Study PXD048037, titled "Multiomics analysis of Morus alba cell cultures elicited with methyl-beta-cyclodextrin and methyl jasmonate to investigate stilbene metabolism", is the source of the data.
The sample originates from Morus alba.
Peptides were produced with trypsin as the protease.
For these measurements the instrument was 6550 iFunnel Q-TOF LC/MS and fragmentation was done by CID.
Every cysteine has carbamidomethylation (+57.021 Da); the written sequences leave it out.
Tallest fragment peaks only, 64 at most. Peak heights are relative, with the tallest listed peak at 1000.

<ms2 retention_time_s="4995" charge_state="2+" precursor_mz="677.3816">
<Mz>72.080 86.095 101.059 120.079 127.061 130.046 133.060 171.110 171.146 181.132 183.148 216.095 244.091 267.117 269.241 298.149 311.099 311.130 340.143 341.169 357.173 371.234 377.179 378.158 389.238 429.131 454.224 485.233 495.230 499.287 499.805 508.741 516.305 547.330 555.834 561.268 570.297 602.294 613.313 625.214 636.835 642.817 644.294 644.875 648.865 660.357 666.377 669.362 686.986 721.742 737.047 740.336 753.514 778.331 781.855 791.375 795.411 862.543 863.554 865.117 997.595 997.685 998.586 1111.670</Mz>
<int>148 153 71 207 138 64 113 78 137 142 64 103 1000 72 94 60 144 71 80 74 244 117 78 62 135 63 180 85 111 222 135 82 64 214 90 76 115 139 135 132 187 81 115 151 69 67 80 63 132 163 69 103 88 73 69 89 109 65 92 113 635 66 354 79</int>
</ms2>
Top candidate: DQLPLVLDALEK
Conf.: 90%
Modifications: none
Elemental formula: C61H104N14O20
Error: -4.8 ppm
Explained intensity: 40%
Cleavages seen: 5 of 11
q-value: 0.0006
From protein: Delta-1-pyrroline-5-carboxylate dehydrogenase 12A1 (L484_007630, W9QIA3)
Stretches of unproven order: D1-Q2, L5-V6, L7-A9, L10-K12
Peak identities: 72.080 imm(V); 86.095 imm(L/I); 216.095 a2; 244.091 b2; 340.143 b3-NH3; 357.173 b3; 371.234 y3-H2O; 389.238 y3; 454.224 b4; 499.287 y9(2+); 547.330 y10-NH3(2+); 555.834 y10(2+); 666.377 b6; 997.595 y9